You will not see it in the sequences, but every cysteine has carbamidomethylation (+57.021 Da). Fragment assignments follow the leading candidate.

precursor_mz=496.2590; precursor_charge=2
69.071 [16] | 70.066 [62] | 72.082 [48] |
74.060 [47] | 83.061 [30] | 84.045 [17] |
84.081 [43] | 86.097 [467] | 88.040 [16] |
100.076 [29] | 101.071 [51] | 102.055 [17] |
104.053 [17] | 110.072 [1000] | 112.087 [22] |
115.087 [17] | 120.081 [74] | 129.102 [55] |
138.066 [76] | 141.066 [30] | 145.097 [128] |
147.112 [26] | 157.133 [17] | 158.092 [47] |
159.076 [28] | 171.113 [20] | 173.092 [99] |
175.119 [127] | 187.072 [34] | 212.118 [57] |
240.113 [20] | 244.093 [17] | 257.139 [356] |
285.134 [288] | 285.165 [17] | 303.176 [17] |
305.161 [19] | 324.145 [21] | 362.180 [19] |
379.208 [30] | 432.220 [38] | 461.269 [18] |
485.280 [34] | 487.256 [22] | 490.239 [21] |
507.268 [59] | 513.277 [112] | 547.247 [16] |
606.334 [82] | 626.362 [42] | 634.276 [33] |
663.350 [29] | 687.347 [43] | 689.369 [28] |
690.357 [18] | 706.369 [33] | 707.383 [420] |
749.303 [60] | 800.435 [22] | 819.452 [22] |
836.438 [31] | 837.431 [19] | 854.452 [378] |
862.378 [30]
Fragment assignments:
  72.082 immonium V
  74.060 immonium T
  84.045 immonium Q-NH3
  101.071 immonium Q
  110.072 immonium H
  112.087 immonium R-NH3
  120.081 immonium F
  158.092 y1-NH3
  175.119 y1
  257.139 a2
  285.134 b2
  305.161 y2-NH3
  362.180 y3-NH3
  379.208 y3
  487.256 p-H2O²⁺
  490.239 y4-NH3
  507.268 y4
  606.334 y5
  689.369 y6-H2O
  690.357 y6-NH3
  707.383 y6
  836.438 y7-H2O
  837.431 y7-NH3
  854.452 y7
Leading candidate: HFTVQGFR
Probability correct: 99%
Mods: none; Theoretical neutral mass: 990.5035 Da; Intensity explained: 63%; Protein match: Trigger factor (tig, E6MEG9); Species: Pseudoramibacter alactolyticus; Measured neutral mass: 990.503 Da

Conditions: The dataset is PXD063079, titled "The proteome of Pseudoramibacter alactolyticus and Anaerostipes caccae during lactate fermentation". Species in the dataset: Anaerostipes caccae and Pseudoramibacter alactolyticus. Sample conditions: material: cells; time: mid-exponential phase. Proteins were subjected to digestion with trypsin. Measured on Q Exactive (HCD).